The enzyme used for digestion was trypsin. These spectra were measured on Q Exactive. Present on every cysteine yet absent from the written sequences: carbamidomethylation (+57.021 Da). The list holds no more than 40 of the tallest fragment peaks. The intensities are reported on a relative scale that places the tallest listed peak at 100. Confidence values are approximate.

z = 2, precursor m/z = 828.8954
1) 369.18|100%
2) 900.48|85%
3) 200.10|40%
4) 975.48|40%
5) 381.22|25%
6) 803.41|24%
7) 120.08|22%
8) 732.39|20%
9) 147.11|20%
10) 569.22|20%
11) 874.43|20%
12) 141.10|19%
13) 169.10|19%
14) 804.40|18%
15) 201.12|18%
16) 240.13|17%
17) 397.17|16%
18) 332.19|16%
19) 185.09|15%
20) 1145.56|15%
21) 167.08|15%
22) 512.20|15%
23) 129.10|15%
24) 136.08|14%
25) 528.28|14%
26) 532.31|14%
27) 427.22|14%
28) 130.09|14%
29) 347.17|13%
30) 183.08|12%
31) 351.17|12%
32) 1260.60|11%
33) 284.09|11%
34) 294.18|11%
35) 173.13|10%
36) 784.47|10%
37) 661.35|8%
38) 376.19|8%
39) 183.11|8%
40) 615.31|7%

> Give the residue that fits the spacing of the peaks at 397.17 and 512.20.
Subtraction gives 115.03, which matches the residue mass of aspartate (D) (115.03).

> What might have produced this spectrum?
(-17.03)-QGDIDGLTASTSFSFK
Confidence in the match: secure, 99%

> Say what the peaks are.
120.08: imm(F), 129.10: y1-H2O, 130.09: y1-NH3, 147.11: y1, 284.09: b3, 294.18: y2, 369.18: a4, 381.22: y3, 397.17: b4, 512.20: b5, 528.28: y4, 569.22: b6, 615.31: y5, 874.43: y8, 975.48: y9, 1145.56: y11, 1260.60: y12

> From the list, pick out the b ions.
b3, b4, b5 and b6.